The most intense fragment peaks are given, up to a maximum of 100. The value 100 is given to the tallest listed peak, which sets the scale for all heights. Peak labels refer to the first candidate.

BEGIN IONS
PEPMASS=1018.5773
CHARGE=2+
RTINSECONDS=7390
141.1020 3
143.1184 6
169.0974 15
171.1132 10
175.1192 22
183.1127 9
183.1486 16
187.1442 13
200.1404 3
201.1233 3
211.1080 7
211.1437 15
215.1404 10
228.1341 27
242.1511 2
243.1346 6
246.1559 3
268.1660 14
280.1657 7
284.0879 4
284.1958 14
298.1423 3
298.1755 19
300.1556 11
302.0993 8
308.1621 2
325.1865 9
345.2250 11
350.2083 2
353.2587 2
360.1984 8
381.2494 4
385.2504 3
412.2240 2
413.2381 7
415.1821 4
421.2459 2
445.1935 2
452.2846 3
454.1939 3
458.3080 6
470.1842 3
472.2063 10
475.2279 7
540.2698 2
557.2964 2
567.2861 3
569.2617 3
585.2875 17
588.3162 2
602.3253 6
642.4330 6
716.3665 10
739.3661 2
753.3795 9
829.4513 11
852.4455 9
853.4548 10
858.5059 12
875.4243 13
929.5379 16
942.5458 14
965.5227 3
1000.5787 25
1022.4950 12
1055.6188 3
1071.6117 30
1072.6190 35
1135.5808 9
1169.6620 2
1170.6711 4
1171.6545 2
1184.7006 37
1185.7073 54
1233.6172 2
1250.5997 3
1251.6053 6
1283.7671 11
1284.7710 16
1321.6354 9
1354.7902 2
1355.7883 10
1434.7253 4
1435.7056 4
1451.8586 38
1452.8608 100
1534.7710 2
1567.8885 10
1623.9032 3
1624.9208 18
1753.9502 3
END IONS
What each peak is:
mz,ion
175.12,y1
345.23,y3
458.31,y4
642.43,y6
858.51,y8
929.54,y9
1000.58,y10
1071.61,y11
1184.70,y12
1283.77,y13
1354.79,y14
1451.86,y15
1623.90,y17
171.11,b2
284.20,b3
413.24,b4
585.29,b6
753.38,b8
852.45,b9
965.52,b10
567.29,b6-18
143.12,a2
557.30,a6
268.17,internal-PAV
284.09,internal-EGD-18
300.16,internal-GIE
302.10,internal-EGD
381.25,internal-PAVL
415.18,internal-IEGD
452.28,internal-PAVLA
853.45,b9 isotope
1072.62,y11 isotope
1185.71,y12 isotope
1284.77,y13 isotope
Rank 1: LGIEGDPAVLAAASEALIGIR
Probability: 99%
PTMs: none | Chemical formula: C90H154N24O29 | Calculated mass: 2035.1314 Da | Precursor error: +4.3 ppm | Bond coverage: 15 of 20
Further peaks fit a co-eluting peptide: INPLSPAEM[+15.9949]VIDHSVIADLFGSENALER (3+, m/z 1018.51): b2 228.13, b3 325.19, y5 602.33, y8 875.42, y9 1022.50, y10 1135.58, y11 1250.60, y12 1321.64, y13 1434.73

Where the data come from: This sample is of Microbacterium sp. origin. Sample conditions: strain: HG3. Protein digestion was performed with trypsin. Instrument = Q Exactive HF.